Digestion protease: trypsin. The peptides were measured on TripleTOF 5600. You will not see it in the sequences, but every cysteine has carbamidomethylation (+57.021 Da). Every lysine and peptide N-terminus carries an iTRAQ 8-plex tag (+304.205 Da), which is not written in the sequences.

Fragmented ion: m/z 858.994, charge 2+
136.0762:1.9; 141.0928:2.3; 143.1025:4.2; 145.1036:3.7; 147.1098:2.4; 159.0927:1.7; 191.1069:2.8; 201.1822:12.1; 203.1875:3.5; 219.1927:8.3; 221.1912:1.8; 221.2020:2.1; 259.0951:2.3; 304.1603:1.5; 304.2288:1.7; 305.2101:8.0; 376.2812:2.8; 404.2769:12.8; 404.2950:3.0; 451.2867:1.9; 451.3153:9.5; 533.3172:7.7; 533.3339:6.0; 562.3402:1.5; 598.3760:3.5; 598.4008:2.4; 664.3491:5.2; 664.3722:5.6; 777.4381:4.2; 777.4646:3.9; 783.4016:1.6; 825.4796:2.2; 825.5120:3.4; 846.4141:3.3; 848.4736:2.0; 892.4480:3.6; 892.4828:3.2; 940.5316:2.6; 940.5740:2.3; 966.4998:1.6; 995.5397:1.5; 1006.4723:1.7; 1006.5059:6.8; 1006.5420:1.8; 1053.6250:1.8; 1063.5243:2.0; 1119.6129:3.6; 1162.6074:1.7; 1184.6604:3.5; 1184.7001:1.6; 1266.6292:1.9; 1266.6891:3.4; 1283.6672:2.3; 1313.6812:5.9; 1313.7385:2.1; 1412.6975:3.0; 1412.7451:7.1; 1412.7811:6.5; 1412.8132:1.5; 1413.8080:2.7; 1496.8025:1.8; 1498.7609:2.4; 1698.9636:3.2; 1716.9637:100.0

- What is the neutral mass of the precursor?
  1715.973 Da. Working: subtract the proton mass 1.00728 from the m/z, then multiply by 2.

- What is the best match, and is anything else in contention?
  VEMIDNLFK [99%]

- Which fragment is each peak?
  451.32: y1
598.38: y2
825.51: y4
940.53: y5
1053.63: y6
1184.66: y7
1313.68: y8
404.28: b1
533.32: b2
664.37: b3
777.44: b4
892.48: b5
1006.51: b6
1119.61: b7
1266.69: b8
376.28: a1
1716.96: precursor
305.21: tag ion

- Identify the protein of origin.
  Protein argonaute (Ahy_A04g021608, A0A445DKV8), residues 693 to 701 (not unique: other genes encoding it, 2).

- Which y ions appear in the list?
  y1, y2, y4, y5, y6, y7 and y8.